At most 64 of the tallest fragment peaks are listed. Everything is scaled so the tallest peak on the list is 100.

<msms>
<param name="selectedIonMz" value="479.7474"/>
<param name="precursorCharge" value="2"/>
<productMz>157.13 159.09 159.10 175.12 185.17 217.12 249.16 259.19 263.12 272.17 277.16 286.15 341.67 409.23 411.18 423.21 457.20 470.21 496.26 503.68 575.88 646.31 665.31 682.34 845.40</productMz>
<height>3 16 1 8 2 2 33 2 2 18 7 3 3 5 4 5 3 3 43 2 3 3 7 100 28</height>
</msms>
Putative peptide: LYWSHPR
Confidence in the match: 99%
Could also be: none in contention
Precursor error: -1.9 ppm; Taxon: Homo sapiens
Peak assignments: {"imm(W)": 159.09, "y1": 175.12, "a2": 249.16, "y2": 272.17, "b2": 277.16, "y5^2+": 341.67, "y3": 409.23, "internal WSH": 411.18, "y6^2+": 423.21, "y4": 496.26, "y5-NH3": 665.31, "y5": 682.34, "y6": 845.40}

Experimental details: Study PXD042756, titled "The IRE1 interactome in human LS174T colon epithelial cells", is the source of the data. The origin of the sample is Homo sapiens. Experimental condition: strain: LS174T; material: colon epithelial cell line. Protease for the digest: trypsin. Acquisition instrument: Q Exactive. These are deconvoluted peaks, so an ion of higher charge, the precursor included, can appear at its 1+ m/z.